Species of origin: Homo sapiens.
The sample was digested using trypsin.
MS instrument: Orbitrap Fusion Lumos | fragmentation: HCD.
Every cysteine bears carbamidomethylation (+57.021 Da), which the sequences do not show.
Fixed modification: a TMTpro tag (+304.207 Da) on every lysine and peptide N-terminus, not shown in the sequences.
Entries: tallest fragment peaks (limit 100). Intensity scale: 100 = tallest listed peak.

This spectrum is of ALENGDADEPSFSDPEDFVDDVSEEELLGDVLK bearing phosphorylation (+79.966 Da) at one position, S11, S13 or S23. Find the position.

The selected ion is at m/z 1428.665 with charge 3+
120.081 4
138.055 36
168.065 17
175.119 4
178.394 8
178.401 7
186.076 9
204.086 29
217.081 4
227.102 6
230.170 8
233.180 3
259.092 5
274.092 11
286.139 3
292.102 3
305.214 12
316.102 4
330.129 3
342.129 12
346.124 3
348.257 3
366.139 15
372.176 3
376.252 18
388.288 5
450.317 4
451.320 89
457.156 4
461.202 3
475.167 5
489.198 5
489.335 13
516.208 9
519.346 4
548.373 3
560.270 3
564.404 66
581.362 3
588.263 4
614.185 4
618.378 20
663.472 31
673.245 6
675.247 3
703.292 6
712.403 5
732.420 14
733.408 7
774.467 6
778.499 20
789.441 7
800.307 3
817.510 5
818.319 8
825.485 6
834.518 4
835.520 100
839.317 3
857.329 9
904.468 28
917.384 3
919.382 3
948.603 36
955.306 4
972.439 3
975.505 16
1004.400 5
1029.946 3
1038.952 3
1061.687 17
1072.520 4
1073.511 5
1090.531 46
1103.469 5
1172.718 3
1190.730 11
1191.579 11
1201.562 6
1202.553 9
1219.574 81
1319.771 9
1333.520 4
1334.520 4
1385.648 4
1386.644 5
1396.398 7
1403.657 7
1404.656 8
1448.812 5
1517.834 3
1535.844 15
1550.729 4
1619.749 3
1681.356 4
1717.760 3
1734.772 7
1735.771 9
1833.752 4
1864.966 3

Judged by b11 at 1403.657 and b12 at 1550.729, the fit is to S13 and not to S11. There is a fit between y11 at 1535.844 and y14 at 1864.966 and S13, and none between y11 at 1535.844 and y14 at 1864.966 and S23. The residue carrying it is S13: ALENGDADEPSFS[+79.9663]DPEDFVDDVSEEELLGDVLK.

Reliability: 98%
Labelled peaks:
120.081 imm F
217.081 int. SE
227.102 int. EP
259.092 int. EE
286.139 int. LGD
305.214 intact tag
330.129 int. VDD
342.129 int. DEP
346.124 int. SEE
348.257 a1
372.176 int. EEL
376.252 b1
451.320 y1
457.156 int. DPED
461.202 int. EPSF
475.167 int. SEEE
489.198 int. PEDF
489.335 b2
564.404 y2
588.263 int. PEDFV
614.185 int. PSFS[+79.9663]D
618.378 b3
663.472 y3
703.292 int. PEDFVD
732.420 b4
778.499 y4
789.441 b5
817.510 y5-H2O
835.520 y5
904.468 b6
948.603 y6
975.505 b7
1061.687 y7
1072.520 b8-H2O
1073.511 b8-NH3
1090.531 b8
1172.718 y8-H2O
1190.730 y8
1191.579 a9
1201.562 b9-H2O
1202.553 b9-NH3
1219.574 b9
1319.771 y9
1385.648 b11-H2O
1386.644 b11-NH3
1403.657 b11
1404.656 b11 isotope
1448.812 y10
1517.834 y11-H2O
1535.844 y11
1550.729 b12
1619.749 b13-H3PO4
1734.772 b14-H3PO4
1735.771 b14-H3PO4 isotope
1864.966 y14